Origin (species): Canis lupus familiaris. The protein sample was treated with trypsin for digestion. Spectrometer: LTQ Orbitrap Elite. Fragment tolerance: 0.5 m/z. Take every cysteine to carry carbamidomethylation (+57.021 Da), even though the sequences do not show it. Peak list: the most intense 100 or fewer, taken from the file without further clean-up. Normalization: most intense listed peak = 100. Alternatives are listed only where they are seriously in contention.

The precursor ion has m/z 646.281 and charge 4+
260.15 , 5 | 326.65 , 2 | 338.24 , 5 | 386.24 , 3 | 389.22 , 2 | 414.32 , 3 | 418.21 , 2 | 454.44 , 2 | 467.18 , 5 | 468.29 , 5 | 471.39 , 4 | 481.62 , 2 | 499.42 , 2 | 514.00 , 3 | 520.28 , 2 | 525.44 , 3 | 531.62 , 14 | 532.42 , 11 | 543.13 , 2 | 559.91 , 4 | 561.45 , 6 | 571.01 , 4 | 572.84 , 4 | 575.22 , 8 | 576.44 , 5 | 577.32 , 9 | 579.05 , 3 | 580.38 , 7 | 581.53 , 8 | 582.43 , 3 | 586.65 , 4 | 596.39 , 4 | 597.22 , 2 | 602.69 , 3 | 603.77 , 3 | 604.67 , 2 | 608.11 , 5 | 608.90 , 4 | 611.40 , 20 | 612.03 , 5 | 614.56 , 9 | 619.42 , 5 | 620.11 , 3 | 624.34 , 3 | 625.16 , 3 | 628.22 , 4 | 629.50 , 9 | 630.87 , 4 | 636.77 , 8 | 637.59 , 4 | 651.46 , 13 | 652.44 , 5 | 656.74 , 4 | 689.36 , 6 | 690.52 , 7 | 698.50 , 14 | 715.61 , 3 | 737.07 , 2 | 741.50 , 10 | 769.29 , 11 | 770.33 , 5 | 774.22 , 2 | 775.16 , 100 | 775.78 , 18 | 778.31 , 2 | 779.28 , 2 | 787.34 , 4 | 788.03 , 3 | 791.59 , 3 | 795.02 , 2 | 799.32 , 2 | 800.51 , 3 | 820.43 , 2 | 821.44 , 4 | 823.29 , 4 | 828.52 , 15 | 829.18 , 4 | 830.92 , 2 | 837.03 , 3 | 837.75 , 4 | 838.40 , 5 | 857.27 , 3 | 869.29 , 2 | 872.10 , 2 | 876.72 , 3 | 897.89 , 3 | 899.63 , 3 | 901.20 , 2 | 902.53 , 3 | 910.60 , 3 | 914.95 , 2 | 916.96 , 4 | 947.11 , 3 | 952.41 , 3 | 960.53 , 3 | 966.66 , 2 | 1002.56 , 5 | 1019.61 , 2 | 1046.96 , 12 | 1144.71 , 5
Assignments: 338.24 (y2); 580.38 (y4); 651.46 (y5); 910.60 (y7); 1046.96 (y17^2); 698.50 (y17^3); 741.50 (y18^3); 775.16 (y19^3); 260.15 (b2); 652.44 (y5 isotope)
Best match: VCTEAEFACHSHNECVALEYR
Conf.: 0.99
Elemental formula: C107H160N32O37S3
Calculated monoisotopic mass: 2581.0784 Da
Explained intensity: 30%